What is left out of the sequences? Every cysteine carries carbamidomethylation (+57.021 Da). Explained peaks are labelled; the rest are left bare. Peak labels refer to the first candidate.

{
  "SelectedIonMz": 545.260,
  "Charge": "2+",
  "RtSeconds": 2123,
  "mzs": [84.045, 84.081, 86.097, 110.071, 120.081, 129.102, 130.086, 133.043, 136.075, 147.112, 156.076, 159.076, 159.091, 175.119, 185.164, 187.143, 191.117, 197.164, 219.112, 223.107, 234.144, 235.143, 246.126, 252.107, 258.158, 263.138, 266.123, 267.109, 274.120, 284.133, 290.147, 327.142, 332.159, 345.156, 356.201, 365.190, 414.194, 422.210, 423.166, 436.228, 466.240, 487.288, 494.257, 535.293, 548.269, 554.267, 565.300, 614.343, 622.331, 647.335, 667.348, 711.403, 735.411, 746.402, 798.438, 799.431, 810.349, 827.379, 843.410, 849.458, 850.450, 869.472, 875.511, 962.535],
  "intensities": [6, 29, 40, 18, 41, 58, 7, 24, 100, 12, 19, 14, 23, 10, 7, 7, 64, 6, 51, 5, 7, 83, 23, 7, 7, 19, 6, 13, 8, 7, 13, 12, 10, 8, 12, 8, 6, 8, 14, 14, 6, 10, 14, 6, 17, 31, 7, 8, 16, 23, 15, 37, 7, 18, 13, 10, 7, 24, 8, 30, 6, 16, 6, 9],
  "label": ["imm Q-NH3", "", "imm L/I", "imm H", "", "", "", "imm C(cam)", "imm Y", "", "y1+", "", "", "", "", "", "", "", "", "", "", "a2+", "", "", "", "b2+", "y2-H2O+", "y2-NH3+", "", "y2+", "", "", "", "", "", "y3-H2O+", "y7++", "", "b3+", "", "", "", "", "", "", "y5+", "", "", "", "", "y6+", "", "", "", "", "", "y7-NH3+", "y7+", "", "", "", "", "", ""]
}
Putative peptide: YVCIGNVQH
ID confidence: 99%
Modified residues: only the fixed ones | Elemental formula: C47H72N14O14S | Theoretical neutral mass: 1088.5073 Da | Intensity explained: 38% | Bonds covered: 5 of 8 | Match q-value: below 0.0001 | Species: Nasonia vitripennis | Precursor neutral mass: 1088.505 Da
Probably mixed in: AFASPPEAVAK, 2+, precursor 544.29. Ions: 147.112 (y1+), 219.112 (b2+), 290.147 (b3+), 614.343 (y6+), 711.403 (y7+), 869.472 (y9+)

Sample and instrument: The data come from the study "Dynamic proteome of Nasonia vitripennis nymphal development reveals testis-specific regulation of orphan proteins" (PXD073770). The sample is from Nasonia vitripennis. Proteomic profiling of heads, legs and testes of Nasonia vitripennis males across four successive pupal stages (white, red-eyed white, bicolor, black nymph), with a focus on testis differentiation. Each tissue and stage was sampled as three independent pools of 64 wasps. Peptides were generated by digestion with trypsin. MS used: Q Exactive HF.